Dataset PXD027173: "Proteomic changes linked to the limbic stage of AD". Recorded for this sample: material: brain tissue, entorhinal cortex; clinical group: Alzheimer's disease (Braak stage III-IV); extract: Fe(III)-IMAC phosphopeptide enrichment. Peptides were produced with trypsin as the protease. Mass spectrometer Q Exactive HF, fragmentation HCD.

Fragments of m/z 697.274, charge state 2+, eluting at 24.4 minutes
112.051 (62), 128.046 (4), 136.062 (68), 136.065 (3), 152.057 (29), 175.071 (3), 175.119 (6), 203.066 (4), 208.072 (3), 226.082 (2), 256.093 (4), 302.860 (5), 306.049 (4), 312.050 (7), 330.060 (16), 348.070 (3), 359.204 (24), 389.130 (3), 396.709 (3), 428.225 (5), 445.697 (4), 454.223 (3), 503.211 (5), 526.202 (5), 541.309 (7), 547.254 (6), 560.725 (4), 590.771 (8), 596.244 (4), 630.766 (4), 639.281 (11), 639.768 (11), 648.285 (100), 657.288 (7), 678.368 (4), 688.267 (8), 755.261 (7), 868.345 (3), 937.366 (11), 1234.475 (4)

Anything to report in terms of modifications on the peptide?
Yes, modified as follows: phosphorylation on S9.

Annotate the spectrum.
{"175.071": "a2", "175.119": "y1", "203.066": "b2", "256.093": "b3-H2O", "359.204": "y3", "389.130": "b4", "396.709": "y7-H3PO4 2+", "428.225": "y4-H3PO4", "445.697": "y7 2+", "454.223": "y8-H3PO4 2+", "503.211": "y8 2+", "526.202": "y4", "541.309": "y5-H3PO4", "547.254": "y10-H3PO4 2+", "560.725": "y9 2+", "590.771": "y11-H3PO4 2+", "596.244": "y10 2+", "639.281": "y5", "648.285": "parent-H3PO4 2+", "678.368": "y6-H3PO4", "688.267": "parent-H2O 2+", "755.261": "b7", "868.345": "b8", "937.366": "b9-H3PO4"}

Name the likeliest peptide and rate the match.
1. DSADDNHLS(ph)PSR (99%)

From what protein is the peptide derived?
Potassium voltage-gated channel subfamily B member 2 (KCNB2, Q92953), residues 480 to 491.

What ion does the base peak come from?
Ion: parent-H3PO4 2+. m/z: 648.285. Corresponds to the whole peptide after loss of phosphoric acid.

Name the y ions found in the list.
y1, y3, y4, y5, y7, y8, y9 and y10.

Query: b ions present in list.
b2, b4, b7 and b8.